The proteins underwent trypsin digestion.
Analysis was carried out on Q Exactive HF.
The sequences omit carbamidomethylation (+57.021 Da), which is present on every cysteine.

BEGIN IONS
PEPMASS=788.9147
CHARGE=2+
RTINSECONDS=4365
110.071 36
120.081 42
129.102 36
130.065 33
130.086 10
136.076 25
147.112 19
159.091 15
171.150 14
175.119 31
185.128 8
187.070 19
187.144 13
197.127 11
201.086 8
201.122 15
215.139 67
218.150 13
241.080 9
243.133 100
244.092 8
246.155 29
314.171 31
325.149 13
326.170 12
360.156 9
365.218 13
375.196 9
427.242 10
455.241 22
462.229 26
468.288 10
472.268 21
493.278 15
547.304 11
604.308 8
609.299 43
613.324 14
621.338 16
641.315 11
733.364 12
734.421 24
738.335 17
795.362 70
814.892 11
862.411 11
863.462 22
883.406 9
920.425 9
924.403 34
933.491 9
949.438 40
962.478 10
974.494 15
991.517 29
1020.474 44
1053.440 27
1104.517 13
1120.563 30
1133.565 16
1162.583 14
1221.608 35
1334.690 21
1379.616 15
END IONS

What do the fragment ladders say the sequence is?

The precursor sits at m/z 788.9147 with charge 2+, so the neutral mass is 1575.815 Da.

Beginning at water plus a proton (19.018), read the y ions from the C-terminus:
y1 147.112: +128.094 = K
y2 218.150: +71.038 = A
y3 365.218: +147.068 = F
y4 493.278: +128.060 = Q
y5 621.338: +128.060 = Q
y6 734.421: +113.083 = L/I
y7 863.462: +129.041 = E
y8 991.517: +128.055 = Q
y9 1120.563: +129.046 = E
y10 1221.608: +101.045 = T
y11 1334.690: +113.082 = L/I
Difference between MH+ and the last y ion: 242.13 = a gap consistent with E + L/I, or K + N

Combined: <242.13>LTEQELQQFAK. These steps give only the mass of each gap. Mass does not tell L from I, so L stands for either.

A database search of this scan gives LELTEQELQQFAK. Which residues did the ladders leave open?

242.13 = LE (calculated 242.127)
The peptide's calculated mass is 1575.814 Da.

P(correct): 0.99
Marked peaks: {"147.112": "y1+", "218.150": "y2+", "365.218": "y3+", "493.278": "y4+", "621.338": "y5+", "734.421": "y6+", "863.462": "y7+", "991.517": "y8+", "1120.563": "y9+", "1221.608": "y10+", "1334.690": "y11+", "243.133": "b2+", "129.102": "y1-H2O+", "130.086": "y1-NH3+", "201.122": "y2-NH3+", "604.308": "y5-NH3+", "974.494": "y8-NH3+", "215.139": "a2+", "120.081": "imm. F"}